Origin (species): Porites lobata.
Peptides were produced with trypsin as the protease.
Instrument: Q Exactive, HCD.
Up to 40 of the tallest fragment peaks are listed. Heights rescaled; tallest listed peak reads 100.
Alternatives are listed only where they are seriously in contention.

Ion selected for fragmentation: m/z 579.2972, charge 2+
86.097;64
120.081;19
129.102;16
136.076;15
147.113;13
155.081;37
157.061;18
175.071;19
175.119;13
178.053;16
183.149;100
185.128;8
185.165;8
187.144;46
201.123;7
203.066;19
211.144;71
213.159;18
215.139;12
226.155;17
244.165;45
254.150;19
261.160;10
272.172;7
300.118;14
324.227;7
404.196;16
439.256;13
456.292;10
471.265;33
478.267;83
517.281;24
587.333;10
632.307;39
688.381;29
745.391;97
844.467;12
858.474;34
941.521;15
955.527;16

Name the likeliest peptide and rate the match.
1. SDPLLDLC[+57.0215]PK [99%]

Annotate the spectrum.
86.097 immonium L/I
129.102 y1-H2O
147.113 y1
175.071 a2
183.149 internal PL-CO
203.066 b2
211.144 internal PL
226.155 y2-H2O
244.165 y2
300.118 b3
324.227 internal PLL
404.196 y3
439.256 internal DPLL
478.267 y8++
517.281 y4
632.307 y5
745.391 y6
858.474 y7
955.527 y8

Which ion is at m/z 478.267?
m/z: 478.267 | Ion: y8++ | Description: the last 8 residues (PLLDLCPK), charge 2+

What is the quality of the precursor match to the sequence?
Theoretical m/z 579.2972; mass error 0.0 ppm.

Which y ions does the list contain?
y1, y2, y3, y4, y5, y6, y7 and y8.